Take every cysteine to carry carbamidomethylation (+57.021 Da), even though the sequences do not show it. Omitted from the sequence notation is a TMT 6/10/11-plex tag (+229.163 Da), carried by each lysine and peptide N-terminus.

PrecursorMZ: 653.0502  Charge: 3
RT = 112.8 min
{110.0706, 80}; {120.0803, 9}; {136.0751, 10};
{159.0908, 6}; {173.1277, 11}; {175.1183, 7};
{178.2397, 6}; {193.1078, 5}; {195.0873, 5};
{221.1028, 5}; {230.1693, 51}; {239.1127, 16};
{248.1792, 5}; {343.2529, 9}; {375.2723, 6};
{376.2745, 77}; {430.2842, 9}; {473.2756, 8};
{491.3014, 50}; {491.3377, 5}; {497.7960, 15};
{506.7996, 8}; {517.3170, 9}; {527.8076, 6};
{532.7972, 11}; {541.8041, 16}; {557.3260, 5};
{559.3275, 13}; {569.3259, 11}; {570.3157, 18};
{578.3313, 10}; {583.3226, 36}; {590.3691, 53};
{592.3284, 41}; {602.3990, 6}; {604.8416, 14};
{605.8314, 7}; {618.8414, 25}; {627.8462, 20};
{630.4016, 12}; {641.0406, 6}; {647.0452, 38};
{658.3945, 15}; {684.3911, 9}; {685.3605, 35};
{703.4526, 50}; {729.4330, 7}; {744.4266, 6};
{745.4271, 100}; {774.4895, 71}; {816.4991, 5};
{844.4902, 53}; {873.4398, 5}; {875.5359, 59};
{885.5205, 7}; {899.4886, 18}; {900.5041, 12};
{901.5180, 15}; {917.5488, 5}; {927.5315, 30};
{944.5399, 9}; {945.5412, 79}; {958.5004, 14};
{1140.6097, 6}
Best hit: LSSLDVTHTALVDK
Assignment confidence: 99%
Modifications: only the fixed ones | Formula: C81[13C]8H151N19[15N]2O27 | Calculated monoisotopic mass: 1956.1297 Da | Explained intensity: 76% | Bond coverage: 13 of 13 | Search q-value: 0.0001 | Protein match: Glycine N-acyltransferase-like protein (GLYAT, A0ABI7YFY7) | Organism: Felis catus | Observed mass: 1956.129 Da | Residues the ladder does not order: none
Identified fragments:
{110.0706, 80} imm. H; {120.0803, 9} ?; {136.0751, 10} ?;
{159.0908, 6} ?; {173.1277, 11} ?; {175.1183, 7} ?;
{178.2397, 6} ?; {193.1078, 5} ?; {195.0873, 5} ?;
{221.1028, 5} internal TH-H2O; {230.1693, 51} tag ion; {239.1127, 16} internal TH;
{248.1792, 5} ?; {343.2529, 9} b1; {375.2723, 6} ?;
{376.2745, 77} y1; {430.2842, 9} b2; {473.2756, 8} ?;
{491.3014, 50} y2; {491.3377, 5} ?; {497.7960, 15} y7-H2O++;
{506.7996, 8} y7++; {517.3170, 9} b3; {527.8076, 6} ?;
{532.7972, 11} b8-H2O++; {541.8041, 16} b8++; {557.3260, 5} y8++;
{559.3275, 13} ?; {569.3259, 11} ?; {570.3157, 18} ?;
{578.3313, 10} ?; {583.3226, 36} b9-H2O++; {590.3691, 53} y3;
{592.3284, 41} b9++; {602.3990, 6} ?; {604.8416, 14} ?;
{605.8314, 7} ?; {618.8414, 25} b10-H2O++; {627.8462, 20} b10++;
{630.4016, 12} b4; {641.0406, 6} ?; {647.0452, 38} precursor-H2O+++;
{658.3945, 15} ?; {684.3911, 9} b11++; {685.3605, 35} ?;
{703.4526, 50} y4; {729.4330, 7} ?; {744.4266, 6} ?;
{745.4271, 100} b5; {774.4895, 71} y5; {816.4991, 5} a6;
{844.4902, 53} b6; {873.4398, 5} ?; {875.5359, 59} y6;
{885.5205, 7} ?; {899.4886, 18} ?; {900.5041, 12} ?;
{901.5180, 15} ?; {917.5488, 5} a7; {927.5315, 30} b7-H2O;
{944.5399, 9} ?; {945.5412, 79} b7; {958.5004, 14} ?;
{1140.6097, 6} ?

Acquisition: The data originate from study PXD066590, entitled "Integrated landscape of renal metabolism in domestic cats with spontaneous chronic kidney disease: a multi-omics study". organism=Felis catus. Proteins were proteolysed with trypsin. The measurements were made on Orbitrap Fusion Lumos.